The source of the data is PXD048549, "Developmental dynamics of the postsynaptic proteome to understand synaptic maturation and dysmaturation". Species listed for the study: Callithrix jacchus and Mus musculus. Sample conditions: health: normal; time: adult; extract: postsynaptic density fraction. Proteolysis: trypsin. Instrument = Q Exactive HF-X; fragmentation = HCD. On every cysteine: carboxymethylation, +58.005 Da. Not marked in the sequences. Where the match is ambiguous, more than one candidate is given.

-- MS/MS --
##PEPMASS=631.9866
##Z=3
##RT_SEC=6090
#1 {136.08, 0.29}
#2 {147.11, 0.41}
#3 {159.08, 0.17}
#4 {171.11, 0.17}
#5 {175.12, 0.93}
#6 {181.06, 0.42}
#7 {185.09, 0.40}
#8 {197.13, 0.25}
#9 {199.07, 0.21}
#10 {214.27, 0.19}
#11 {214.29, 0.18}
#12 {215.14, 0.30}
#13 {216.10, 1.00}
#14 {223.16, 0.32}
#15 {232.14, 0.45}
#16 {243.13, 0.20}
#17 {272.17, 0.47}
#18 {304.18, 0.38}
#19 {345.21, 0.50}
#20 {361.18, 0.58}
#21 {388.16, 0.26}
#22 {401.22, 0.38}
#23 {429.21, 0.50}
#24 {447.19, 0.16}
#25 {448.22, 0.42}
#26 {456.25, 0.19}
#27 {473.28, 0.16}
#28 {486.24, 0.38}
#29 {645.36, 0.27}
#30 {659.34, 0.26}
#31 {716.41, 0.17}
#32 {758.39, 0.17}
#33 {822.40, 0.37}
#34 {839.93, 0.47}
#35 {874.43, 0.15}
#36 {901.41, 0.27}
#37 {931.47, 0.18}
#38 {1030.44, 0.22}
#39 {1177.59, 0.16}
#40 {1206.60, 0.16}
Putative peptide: SQPPVAHAGQVYGEQPTK
Estimated confidence: probable
Lower-ranked matches: none
Molecular formula: C83H128N24O27; Precursor mass error: -0.1 ppm; Share of listed intensity explained: 35%; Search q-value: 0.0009; Protein match: Caskin-1 (CASKIN1, F7E897); Position in protein: 446-463; Order taken from the database: S1-Q2, P3-H7, A8-V11, G13-E14, P16-T17
Peak assignments: immonium Y 136.08; y1 147.11; b2-NH3 199.07; b2 216.10; y3 345.21; int. GQVY 448.22; y4-NH3 456.25; y4 473.28; y6 659.34; y7 822.40; y16++ 839.93; b17++ 874.43; y11 1177.59